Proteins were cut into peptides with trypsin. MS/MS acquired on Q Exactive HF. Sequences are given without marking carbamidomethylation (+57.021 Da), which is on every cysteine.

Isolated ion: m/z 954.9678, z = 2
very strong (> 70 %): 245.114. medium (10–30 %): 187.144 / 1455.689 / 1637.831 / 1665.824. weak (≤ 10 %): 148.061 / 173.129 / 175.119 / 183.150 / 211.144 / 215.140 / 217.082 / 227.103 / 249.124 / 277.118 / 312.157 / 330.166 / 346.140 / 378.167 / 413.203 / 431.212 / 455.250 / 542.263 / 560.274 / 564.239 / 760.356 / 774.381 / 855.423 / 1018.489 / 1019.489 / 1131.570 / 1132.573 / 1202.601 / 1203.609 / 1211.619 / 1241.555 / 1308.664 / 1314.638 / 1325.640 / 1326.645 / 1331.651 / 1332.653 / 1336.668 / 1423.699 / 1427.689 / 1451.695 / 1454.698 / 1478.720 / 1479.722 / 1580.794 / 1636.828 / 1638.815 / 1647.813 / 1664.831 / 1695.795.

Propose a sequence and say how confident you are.
TLDTFEALYRDEPLPE, probability 0.99

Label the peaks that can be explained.
y1	148.061
y2	245.114
y4	455.250
y7	855.423
y8	1018.489
y9	1131.570
y10	1202.601
y11	1331.651
y12	1478.720
b2	215.140
b3	330.166
b4	431.212
b11	1325.640
b12	1454.698
b14	1664.831
y2-H2O	227.103
y11-NH3	1314.638
b3-H2O	312.157
b4-H2O	413.203
b5-H2O	560.274
b7-H2O	760.356
b14-NH3	1647.813
a2	187.144
a14	1636.828
int(PL-CO)	183.150
int(PL)	211.144
int(DT)	217.082
int(TF)	249.124
int(FE)	277.118
int(TFE)	378.167
int(YRDE)	564.239
y8 M+1	1019.489